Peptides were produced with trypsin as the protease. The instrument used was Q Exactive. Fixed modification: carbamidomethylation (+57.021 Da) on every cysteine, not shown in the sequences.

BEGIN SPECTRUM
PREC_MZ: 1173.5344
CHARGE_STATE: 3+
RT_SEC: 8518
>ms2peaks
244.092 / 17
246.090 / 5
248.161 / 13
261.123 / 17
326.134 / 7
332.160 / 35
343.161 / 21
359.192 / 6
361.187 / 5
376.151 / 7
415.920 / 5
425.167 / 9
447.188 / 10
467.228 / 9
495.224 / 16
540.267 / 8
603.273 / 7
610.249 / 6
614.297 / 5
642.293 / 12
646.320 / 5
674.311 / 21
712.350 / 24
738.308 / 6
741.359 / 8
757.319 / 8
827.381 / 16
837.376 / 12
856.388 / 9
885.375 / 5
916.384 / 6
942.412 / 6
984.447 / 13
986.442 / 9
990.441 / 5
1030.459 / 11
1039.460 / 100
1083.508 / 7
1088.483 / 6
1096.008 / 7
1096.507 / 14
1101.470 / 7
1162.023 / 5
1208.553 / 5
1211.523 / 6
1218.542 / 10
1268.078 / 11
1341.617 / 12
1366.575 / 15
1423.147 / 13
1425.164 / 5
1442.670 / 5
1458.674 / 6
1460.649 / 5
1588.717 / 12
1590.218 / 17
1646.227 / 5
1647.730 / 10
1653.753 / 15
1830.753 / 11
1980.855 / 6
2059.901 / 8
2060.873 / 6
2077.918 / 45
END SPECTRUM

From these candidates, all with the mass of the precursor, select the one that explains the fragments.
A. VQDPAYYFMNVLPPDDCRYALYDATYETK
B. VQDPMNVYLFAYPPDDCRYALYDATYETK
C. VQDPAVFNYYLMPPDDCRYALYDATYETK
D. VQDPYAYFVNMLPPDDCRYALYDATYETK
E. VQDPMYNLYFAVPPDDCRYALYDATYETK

D, VQDPYAYFVNMLPPDDCRYALYDATYETK. b and y ions matched: 21 for A, 14 for B, 14 for C, 25 for D and 14 for E.

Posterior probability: 99%
Assigned peaks: 244.092 = QD internal, 246.090 = NM internal, 248.161 = y2, 261.123 = PY internal, 326.134 = b3-NH3, 332.160 = PYA internal, 343.161 = b3, 359.192 = y3-H2O, 361.187 = FVN internal, 376.151 = DPY internal, 425.167 = PPDD internal, 447.188 = DPYA internal, 495.224 = PYAY internal, 540.267 = y4, 603.273 = b5, 642.293 = PYAYF internal, 646.320 = a6, 674.311 = b6, 712.350 = y6, 741.359 = PYAYFV internal, 827.381 = y7, 837.376 = b7, 942.412 = y15++, 984.447 = b8, 990.441 = y8, 1030.459 = y17-H2O++, 1039.460 = y17++, 1083.508 = b9, 1096.008 = y18++, 1096.507 = y18++ M+1, 1208.553 = b20++, 1218.542 = y20++, 1268.078 = y21++, 1341.617 = y22++, 1423.147 = y23++, 1458.674 = y24++, 1588.717 = y26++, 1646.227 = y27++, 1653.753 = y13, 1980.855 = y16, 2059.901 = y17-H2O, 2060.873 = y17-NH3, 2077.918 = y17